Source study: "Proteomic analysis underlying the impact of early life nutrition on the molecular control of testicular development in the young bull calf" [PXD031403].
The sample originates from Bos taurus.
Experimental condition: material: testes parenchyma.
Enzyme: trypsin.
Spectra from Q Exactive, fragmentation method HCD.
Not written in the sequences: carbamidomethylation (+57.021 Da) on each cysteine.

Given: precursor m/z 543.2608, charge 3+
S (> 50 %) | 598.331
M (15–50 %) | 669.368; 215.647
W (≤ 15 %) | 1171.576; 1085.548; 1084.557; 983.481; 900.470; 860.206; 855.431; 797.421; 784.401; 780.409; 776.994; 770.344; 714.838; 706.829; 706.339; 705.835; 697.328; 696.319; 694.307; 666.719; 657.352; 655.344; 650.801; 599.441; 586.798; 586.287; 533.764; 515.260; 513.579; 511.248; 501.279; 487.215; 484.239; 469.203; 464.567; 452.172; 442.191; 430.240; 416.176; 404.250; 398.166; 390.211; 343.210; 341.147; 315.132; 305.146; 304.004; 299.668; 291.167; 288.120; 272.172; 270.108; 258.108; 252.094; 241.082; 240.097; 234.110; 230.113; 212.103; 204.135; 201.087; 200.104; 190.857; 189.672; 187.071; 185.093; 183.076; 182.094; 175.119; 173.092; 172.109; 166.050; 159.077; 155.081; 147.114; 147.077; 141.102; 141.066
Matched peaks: y(1) 147.114 | y(2) 204.135 | y(3) 291.167 | y(4) 404.250 | y(6) 655.344 | y(7) 784.401 | y(8) 855.431 | y(9) 983.481 | y(10) 1084.557 | y(11) 1171.576 | y(11)(2+) 586.287 | y(12)(2+) 650.801 | y(13)(2+) 714.838 | b(2) 200.104 | y(10)-H2O(2+) 533.764 | y(13)-H2O(2+) 705.835 | y(13)-NH3(2+) 706.339 | y(14)-NH3(2+) 770.344 | b(2)-H2O 182.094 | b(2)-NH3 183.076 | a(2) 172.109 | int. AEN 315.132
Best hit: AQQESTQAENHLSGK (confidence 99%)
Mods: none
Monoisotopic mass: 1626.7598 Da
Mass error: +0.5 ppm
Source protein: Intraflagellar transport protein 43 homolog (IFT43, Q2TBN9)
Position in protein: 26-40
Species: Bos taurus
Likely also present: TGEQAPASAPR [z=2] - b(2) 159.077 | y(1) 175.119 | y(2) 272.172 | b(3) 288.120 | y(3) 343.210 | b(4) 416.176 | y(4) 430.240 | b(5) 487.215 | y(5) 501.279 | y(6) 598.331 | y(7) 669.368